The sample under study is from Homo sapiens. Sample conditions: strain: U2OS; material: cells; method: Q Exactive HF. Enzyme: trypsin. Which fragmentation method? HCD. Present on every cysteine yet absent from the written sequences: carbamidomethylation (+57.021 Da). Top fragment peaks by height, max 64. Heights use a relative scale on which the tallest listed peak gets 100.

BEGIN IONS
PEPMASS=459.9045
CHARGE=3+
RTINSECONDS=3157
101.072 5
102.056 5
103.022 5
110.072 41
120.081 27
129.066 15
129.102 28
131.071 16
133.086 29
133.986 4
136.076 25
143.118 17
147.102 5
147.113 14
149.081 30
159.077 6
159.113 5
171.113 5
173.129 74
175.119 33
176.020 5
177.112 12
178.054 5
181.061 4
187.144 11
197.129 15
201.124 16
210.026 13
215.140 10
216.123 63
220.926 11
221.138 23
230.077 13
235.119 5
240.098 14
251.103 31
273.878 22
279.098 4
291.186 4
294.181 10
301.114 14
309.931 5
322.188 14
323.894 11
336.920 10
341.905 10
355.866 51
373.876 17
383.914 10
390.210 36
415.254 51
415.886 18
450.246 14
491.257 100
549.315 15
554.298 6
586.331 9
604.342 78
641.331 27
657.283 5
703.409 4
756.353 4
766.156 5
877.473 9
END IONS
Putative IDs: {"SINDASSVLTSQR": "99%"}
Modified residues: none
Elemental formula: C55H96N18O23
Calculated monoisotopic mass: 1376.6896 Da
Matched intensity: 32%
Species: Homo sapiens
Measured neutral mass: 1376.692 Da
Stretches of unproven order: S1-I2, N3-A5, S11-Q12
Peak annotations:
| m/z | ion |
|---|---|
| 491.257 | y4 |
| 604.342 | y5 |
| 173.129 | a2 |
| 390.210 | y3 |
| 175.119 | y1 |
| 201.124 | b2 |
| 301.114 | int(NDA) |
| 877.473 | y8 |
| 586.331 | y5-H2O |
| 657.283 | b7-H2O |
| 101.072 | Imm-Q |
| 703.409 | y6 |
| 756.353 | b8-H2O |